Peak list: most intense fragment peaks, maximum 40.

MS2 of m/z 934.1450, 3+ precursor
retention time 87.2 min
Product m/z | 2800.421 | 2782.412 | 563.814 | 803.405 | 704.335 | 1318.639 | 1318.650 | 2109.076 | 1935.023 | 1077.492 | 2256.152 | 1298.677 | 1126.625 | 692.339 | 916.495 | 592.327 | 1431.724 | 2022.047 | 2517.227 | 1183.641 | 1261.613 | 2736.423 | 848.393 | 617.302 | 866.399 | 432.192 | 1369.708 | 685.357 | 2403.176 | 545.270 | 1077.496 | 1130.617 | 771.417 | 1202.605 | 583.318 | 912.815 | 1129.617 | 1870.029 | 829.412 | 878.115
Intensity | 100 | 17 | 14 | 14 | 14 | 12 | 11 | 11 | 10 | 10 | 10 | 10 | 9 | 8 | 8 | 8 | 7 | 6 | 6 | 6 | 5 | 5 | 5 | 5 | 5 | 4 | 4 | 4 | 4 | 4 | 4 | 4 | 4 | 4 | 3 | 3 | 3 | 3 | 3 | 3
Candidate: LGLGGM(ox)FSSPNLAGIADGPLLVSSVM(ox)HK, 0.99
Modified residues: oxidation on M6 and oxidation on M26
Chemical formula: C123H202N32O38S2
Theoretical neutral mass: 2799.4299 Da
Matched intensity: 81%
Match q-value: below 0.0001
Residues the ladder does not order: L1-G5, P10-N11, L12-A13, P19-L20, S24-M26, H27-K28
Interpreted peaks: 617.302 is y5, 704.335 is y6, 803.405 is y7, 916.495 is y8, 1126.625 is y10, 563.814 is y10++, 1183.641 is y11, 592.327 is y11++, 1298.677 is y12, 1369.708 is y13, 685.357 is y13++, 1935.023 is y19, 2022.047 is y20, 2109.076 is y21, 2256.152 is y22, 2403.176 is y23, 545.270 is b6, 692.339 is b7, 866.399 is b9, 1077.496 is b11, 1261.613 is b13, 1318.650 is b14, 1431.724 is b15, 2517.227 is b26, 583.318 is y11-H2O++, 848.393 is b9-H2O, 912.815 is precursor-CH4SO+++, 2800.421 is precursor

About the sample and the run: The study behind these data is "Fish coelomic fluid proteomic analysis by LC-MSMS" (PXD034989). Proteolysis: trypsin. Data were collected on timsTOF Pro.